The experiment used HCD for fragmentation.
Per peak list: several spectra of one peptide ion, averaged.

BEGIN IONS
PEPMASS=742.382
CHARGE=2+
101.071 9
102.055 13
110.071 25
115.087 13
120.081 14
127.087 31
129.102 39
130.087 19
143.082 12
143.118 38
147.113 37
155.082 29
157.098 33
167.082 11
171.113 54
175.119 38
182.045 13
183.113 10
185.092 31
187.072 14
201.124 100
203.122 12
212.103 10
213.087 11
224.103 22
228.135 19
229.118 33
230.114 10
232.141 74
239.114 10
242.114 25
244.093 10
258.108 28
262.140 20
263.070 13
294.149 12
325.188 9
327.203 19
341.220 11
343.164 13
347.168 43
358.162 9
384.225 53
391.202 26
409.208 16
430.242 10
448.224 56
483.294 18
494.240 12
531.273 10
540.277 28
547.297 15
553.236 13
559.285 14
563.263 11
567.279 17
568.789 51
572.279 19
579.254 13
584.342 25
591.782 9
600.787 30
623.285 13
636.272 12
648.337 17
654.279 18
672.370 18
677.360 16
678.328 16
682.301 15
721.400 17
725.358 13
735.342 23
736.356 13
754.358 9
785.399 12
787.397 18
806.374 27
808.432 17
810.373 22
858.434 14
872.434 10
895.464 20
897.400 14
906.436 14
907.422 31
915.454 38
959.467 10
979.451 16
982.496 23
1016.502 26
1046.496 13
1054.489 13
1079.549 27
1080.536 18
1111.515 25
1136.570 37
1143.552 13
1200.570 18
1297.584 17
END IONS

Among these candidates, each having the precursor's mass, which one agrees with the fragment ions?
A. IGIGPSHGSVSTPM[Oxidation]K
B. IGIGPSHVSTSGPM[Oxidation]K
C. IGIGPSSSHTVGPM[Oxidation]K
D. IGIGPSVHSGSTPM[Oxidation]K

The answer is C. Counting the matched b and y ions gives 13 for A, 13 for B, 16 for C and 12 for D.

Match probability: 0.99
Marked peaks:
147.11 y1
294.15 y2
391.20 y3
448.22 y4
547.30 y5
648.34 y6
785.40 y7
872.43 y8
959.47 y9
1046.50 y10
1143.55 y11
572.28 y11++
1200.57 y12
600.79 y12++
171.11 b2
341.22 b4
129.10 y1-H2O
130.09 y1-NH3
327.20 y3-CH4SO
384.23 y4-CH4SO
483.29 y5-CH4SO
584.34 y6-CH4SO
721.40 y7-CH4SO
808.43 y8-CH4SO
895.46 y9-CH4SO
982.50 y10-CH4SO
1079.55 y11-CH4SO
540.28 y11-CH4SO++
1136.57 y12-CH4SO
568.79 y12-CH4SO++
591.78 y12-H2O++
143.12 a2
224.10 internal-GPS-H2O
228.14 internal-GIG
242.11 internal-GPS
325.19 internal-GIGP
110.07 imm(H)
1080.54 y11-CH4SO 13C